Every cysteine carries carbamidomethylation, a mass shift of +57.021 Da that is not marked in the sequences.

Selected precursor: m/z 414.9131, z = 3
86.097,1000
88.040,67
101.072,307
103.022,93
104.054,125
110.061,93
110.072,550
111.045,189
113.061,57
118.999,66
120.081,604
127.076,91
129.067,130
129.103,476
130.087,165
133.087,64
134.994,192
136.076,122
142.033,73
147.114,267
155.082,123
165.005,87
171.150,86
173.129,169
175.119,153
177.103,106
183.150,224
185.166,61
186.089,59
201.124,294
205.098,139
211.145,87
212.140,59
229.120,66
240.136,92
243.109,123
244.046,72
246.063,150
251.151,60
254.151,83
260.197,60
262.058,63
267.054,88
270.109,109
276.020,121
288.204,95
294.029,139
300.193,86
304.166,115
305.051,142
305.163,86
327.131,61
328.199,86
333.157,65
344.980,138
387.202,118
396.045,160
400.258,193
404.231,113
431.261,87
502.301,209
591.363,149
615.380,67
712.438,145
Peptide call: GAGFVVPIAGNIK
Certainty: 99%
Chemical formula: C58H95N15O15; Calculated mass: 1241.7132 Da; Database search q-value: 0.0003; From protein: Formate--tetrahydrofolate ligase (ftsH, Q1PUK7); Protein positions: 548-560; Protein's organism: Kuenenia stuttgartiensis; Measured neutral mass: 1241.717 Da; Residues whose order the peaks leave open: G1-A2, G10-N11
Annotated peaks:
86.097,1000 "L/I immonium"
88.040,67 "unassigned"
101.072,307 "a2"
103.022,93 "unassigned"
104.054,125 "unassigned"
110.061,93 "unassigned"
110.072,550 "unassigned"
111.045,189 "unassigned"
113.061,57 "unassigned"
118.999,66 "unassigned"
120.081,604 "F immonium"
127.076,91 "unassigned"
129.067,130 "b2"
129.103,476 "y1-H2O"
130.087,165 "y1-NH3"
133.087,64 "unassigned"
134.994,192 "unassigned"
136.076,122 "unassigned"
142.033,73 "unassigned"
147.114,267 "y1"
155.082,123 "unassigned"
165.005,87 "unassigned"
171.150,86 "unassigned"
173.129,169 "unassigned"
175.119,153 "unassigned"
177.103,106 "unassigned"
183.150,224 "unassigned"
185.166,61 "unassigned"
186.089,59 "b3"
201.124,294 "unassigned"
205.098,139 "unassigned"
211.145,87 "unassigned"
212.140,59 "unassigned"
229.120,66 "unassigned"
240.136,92 "unassigned"
243.109,123 "internal AGN"
244.046,72 "unassigned"
246.063,150 "unassigned"
251.151,60 "unassigned"
254.151,83 "unassigned"
260.197,60 "y2"
262.058,63 "unassigned"
267.054,88 "unassigned"
270.109,109 "unassigned"
276.020,121 "unassigned"
288.204,95 "unassigned"
294.029,139 "unassigned"
300.193,86 "unassigned"
304.166,115 "internal GFV"
305.051,142 "unassigned"
305.163,86 "a4"
327.131,61 "unassigned"
328.199,86 "unassigned"
333.157,65 "b4"
344.980,138 "unassigned"
387.202,118 "unassigned"
396.045,160 "unassigned"
400.258,193 "unassigned"
404.231,113 "unassigned"
431.261,87 "y4"
502.301,209 "y5"
591.363,149 "unassigned"
615.380,67 "y6"
712.438,145 "y7"

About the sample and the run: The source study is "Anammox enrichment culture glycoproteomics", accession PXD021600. The study's record names Candidatus Kuenenia stuttgartensis and Candidatus Brocadia sapporoensis. Sample conditions: material: enrichment culture biomass. Enzyme used for proteolysis: trypsin. Data were collected with HCD fragmentation on Q Exactive.